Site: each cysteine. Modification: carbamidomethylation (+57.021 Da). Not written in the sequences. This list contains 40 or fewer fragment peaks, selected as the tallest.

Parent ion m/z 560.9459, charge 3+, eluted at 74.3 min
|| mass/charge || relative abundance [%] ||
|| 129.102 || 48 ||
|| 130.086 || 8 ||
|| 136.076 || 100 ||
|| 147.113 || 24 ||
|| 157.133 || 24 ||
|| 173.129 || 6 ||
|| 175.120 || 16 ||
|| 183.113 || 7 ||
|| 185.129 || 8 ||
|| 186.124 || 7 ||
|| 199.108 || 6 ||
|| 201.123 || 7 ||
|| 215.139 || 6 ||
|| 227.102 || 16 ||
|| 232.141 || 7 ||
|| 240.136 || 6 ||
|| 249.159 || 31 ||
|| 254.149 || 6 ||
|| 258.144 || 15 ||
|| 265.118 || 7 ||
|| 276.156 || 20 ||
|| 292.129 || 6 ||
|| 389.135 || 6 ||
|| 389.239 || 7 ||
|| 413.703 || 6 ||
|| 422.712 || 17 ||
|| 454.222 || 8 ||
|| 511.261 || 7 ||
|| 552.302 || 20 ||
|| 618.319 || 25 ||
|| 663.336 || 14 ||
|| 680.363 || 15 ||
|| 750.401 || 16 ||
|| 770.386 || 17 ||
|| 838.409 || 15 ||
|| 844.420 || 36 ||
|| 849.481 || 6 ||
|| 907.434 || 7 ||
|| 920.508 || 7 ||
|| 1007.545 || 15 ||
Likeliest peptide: KHALTGDDYQYLEK
ID confidence: 0.90
Modifications: none | Calculated mass: 1679.8155 Da | Error: +0.2 ppm | Explained intensity: 47% | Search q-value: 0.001 | Protein match: Calponin-homology (CH) domain-containing protein (cpt-2, G5ECS9) | Position in protein: 17-30 | Protein's organism: Caenorhabditis elegans | Precursor neutral mass: 1679.816 Da | Cleavage: one end was not made by the enzyme
Peak labels: 147.113 is y1; 276.156 is y2; 389.239 is y3; 552.302 is y4; 680.363 is y5; 838.409 is b8; 129.102 is y1-H2O; 130.086 is y1-NH3; 258.144 is y2-H2O; 663.336 is y5-NH3; 413.703 is y6-NH3++; 136.076 is immonium Y

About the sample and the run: This one is from Caenorhabditis elegans. The sample: material: whole animals, neuronal proteins labelled by TurboID; genotype: pkc-1(nj3) loss of function; pan-neuronal TurboID; time: young adult; extract: streptavidin-enriched proteins, total peptides. Protein digestion was performed with trypsin. Recorded with HCD fragmentation (instrument: Q Exactive HF).